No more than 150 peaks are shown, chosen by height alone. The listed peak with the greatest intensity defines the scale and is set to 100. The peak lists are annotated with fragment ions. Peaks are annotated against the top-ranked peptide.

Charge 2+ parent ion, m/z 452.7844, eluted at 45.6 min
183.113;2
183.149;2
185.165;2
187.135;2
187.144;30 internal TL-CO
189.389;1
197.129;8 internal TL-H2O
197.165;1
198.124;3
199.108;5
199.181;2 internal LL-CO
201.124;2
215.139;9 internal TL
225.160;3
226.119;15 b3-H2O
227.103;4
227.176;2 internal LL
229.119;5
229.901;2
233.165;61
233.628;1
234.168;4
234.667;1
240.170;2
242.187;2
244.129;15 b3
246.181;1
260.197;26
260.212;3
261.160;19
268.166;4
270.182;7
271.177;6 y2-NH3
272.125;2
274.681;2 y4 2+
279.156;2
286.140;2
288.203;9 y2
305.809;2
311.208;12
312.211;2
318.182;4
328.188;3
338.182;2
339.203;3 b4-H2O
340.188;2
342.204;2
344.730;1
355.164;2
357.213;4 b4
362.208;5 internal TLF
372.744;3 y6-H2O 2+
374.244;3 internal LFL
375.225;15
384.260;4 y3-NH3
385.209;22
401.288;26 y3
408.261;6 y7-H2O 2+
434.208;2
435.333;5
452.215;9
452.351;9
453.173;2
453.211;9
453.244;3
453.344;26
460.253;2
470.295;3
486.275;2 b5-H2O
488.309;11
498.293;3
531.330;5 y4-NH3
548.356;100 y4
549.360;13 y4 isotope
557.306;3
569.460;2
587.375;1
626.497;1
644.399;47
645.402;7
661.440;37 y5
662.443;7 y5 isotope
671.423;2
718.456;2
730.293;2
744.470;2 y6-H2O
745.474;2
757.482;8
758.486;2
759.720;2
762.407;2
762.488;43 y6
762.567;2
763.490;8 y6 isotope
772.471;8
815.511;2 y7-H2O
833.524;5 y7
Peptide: AATLFLLR (prob. 99%)
Mods: none; Molecular formula: C43H73N11O10; Theoretical neutral mass: 903.5542 Da; Mass error: +0.1 ppm; Share of listed intensity explained: 48%; Bonds covered: 6 of 7; Species: Chlorobaculum tepidum; Measured neutral mass: 903.554 Da; Stretches of unproven order: L7-R8
Probably mixed in: FLGVIDLK, charge 2, m/z 452.78; its peaks: y2 260.20, b2 261.16, b3 318.18, y3 375.23, y4 488.31, y5 587.38, y6 644.40, y7 757.48

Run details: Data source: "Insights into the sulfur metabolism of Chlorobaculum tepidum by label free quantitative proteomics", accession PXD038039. Biological source: Chlorobaculum tepidum TLS. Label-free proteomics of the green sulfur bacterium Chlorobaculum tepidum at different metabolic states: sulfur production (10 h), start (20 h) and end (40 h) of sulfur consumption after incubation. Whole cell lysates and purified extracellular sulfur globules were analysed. The proteins were cleaved with trypsin. These are HCD spectra.